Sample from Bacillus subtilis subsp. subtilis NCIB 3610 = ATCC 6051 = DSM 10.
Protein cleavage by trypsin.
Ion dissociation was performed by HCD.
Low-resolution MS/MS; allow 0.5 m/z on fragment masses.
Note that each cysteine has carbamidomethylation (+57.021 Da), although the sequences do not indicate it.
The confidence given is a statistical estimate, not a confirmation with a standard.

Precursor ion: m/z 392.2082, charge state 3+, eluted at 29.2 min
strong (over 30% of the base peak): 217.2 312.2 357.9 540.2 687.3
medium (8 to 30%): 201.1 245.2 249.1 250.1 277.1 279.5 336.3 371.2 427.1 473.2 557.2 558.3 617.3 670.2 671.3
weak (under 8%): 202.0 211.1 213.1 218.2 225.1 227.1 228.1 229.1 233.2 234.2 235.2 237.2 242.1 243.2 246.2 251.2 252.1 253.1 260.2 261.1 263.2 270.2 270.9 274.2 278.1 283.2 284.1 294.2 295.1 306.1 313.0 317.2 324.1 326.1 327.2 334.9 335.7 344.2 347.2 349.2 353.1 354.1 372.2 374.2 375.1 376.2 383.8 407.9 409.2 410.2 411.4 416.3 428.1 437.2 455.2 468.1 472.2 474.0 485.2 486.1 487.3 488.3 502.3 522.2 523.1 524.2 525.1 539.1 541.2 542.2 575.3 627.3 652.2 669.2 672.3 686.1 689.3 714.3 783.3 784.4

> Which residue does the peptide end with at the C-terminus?
Lysine, i.e. K.

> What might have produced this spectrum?
#1 EVYLLADHSK: very strong, 99%

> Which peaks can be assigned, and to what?
201.1,a2
229.1,b2
279.5,y5^2
371.2,y3
486.1,y4
557.2,y5
558.3,y5+i
670.2,y6
671.3,y6+i
689.3,b6
783.3,y7
784.4,y7+i

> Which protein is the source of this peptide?
HTH-type transcriptional regulator IolR (iolR, P46337), residues 200 to 209.

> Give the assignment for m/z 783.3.
The peak at m/z 783.3 belongs to y7, i.e. the last 7 residues (LLADHSK), charge 1+.